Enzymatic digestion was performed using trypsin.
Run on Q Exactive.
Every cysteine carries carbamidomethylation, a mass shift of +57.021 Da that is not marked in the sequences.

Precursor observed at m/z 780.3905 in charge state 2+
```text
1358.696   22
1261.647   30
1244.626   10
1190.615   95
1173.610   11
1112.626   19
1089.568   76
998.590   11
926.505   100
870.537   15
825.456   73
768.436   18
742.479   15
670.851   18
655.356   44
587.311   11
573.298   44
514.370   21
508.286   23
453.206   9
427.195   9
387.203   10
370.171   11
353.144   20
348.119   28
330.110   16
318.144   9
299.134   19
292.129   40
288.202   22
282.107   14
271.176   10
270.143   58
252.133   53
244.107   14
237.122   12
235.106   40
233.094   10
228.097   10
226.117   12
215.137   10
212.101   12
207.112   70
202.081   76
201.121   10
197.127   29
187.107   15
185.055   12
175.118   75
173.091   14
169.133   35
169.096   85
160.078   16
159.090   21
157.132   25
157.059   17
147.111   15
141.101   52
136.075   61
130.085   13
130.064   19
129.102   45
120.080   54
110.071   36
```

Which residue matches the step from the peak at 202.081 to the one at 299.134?
Gap: 97.053 | Match: proline (P) | Residue mass: 97.053

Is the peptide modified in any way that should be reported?
No reportable modification.

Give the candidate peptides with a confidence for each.
SNPATYTGLFGYIR
Est. probability: 99%
Runners-up: n/a

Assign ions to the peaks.
m/z 120.080: F immonium
m/z 136.075: Y immonium
m/z 141.101: int. PA-CO
m/z 169.096: int. PA
m/z 173.091: int. AT
m/z 175.118: y1
m/z 185.055: b2-NH3
m/z 202.081: b2
m/z 212.101: int. NP
m/z 252.133: int. PAT-H2O
m/z 270.143: int. PAT
m/z 271.176: y2-NH3
m/z 282.107: b3-NH3
m/z 288.202: y2
m/z 299.134: b3
m/z 353.144: b4-NH3
m/z 370.171: b4
m/z 453.206: b5-H2O
m/z 508.286: y4
m/z 655.356: y5
m/z 670.851: y12-H2O²⁺
m/z 768.436: y6
m/z 825.456: y7
m/z 926.505: y8
m/z 1089.568: y9
m/z 1190.615: y10
m/z 1244.626: y11-NH3
m/z 1261.647: y11
m/z 1358.696: y12